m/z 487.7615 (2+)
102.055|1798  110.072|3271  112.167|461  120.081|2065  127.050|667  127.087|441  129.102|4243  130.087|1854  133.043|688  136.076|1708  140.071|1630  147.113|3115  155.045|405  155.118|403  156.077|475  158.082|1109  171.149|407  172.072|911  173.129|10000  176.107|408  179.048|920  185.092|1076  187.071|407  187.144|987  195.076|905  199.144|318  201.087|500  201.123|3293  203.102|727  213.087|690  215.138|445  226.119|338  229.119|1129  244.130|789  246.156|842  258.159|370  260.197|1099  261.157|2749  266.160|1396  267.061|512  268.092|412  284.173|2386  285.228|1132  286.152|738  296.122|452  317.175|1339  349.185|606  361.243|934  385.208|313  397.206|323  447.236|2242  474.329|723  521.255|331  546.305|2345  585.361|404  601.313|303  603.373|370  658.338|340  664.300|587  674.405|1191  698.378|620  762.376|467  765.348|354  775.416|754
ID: NGEAELTLK
Probability: 90%
Mods: none | Calculated mass: 973.5080 Da | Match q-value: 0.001 | Neutral mass: 973.508 Da
Peak annotations:
* 147.113 = y(1)
* 260.197 = y(2)
* 361.243 = y(3)
* 474.329 = y(4)
* 603.373 = y(5)
* 674.405 = y(6)
* 172.072 = b(2)
* 129.102 = y(1)-H2O
* 130.087 = y(1)-NH3
* 585.361 = y(5)-H2O
* 155.045 = b(2)-NH3
* 102.055 = imm E

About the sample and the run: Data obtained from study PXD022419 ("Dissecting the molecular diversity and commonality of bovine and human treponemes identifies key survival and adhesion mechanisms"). Experimental condition: organism: Treponema pedis; material: cell pellet. Proteolysis: trypsin. Analysis was carried out on Q Exactive.